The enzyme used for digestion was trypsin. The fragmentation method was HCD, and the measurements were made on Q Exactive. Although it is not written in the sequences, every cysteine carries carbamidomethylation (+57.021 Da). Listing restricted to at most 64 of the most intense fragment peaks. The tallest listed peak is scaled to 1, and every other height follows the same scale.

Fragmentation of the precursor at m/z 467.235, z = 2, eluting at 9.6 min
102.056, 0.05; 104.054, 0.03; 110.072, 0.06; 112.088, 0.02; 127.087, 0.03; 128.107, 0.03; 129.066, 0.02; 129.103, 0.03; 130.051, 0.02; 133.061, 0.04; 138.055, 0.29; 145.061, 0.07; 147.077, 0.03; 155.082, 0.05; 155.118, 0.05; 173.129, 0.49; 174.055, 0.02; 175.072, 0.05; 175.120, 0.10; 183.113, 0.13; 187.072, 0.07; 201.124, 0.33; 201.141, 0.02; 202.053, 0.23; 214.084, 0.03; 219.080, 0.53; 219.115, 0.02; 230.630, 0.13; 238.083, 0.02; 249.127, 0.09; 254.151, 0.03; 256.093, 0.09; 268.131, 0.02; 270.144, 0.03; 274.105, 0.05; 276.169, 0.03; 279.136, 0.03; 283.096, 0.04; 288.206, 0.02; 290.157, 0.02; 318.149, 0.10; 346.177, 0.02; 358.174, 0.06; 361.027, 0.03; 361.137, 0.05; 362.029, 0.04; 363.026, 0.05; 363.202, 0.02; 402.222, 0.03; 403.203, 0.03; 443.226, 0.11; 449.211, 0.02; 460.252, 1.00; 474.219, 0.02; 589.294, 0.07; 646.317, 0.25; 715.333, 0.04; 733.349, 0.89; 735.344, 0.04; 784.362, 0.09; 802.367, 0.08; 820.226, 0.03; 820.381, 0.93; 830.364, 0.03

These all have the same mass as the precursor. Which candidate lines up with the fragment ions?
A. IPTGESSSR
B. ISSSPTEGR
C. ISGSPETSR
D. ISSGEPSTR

(D)

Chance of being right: 99%
Interpreted peaks: 175.12 = y1 +R; 276.17 = y2 +T; 363.20 = y3 +S; 460.25 = y4 +P; 230.63 = y4++; 589.29 = y5 +E; 646.32 = y6 +G; 733.35 = y7 +S; 820.38 = y8 +S; 201.12 = b2 +IS; 474.22 = b5 +SGE; 443.23 = y4-NH3; 715.33 = y7-H2O; 358.17 = y7-H2O++; 802.37 = y8-H2O; 183.11 = b2-H2O; 270.14 = b3-H2O; 173.13 = a2; 145.06 = internal-SG; 147.08 = internal-SS-CO; 175.07 = internal-SS; 187.07 = internal-GE; 256.09 = internal-SGE-H2O; 274.11 = internal-SGE; 361.14 = internal-SSGE; 102.06 = imm E; 112.09 = imm R-NH3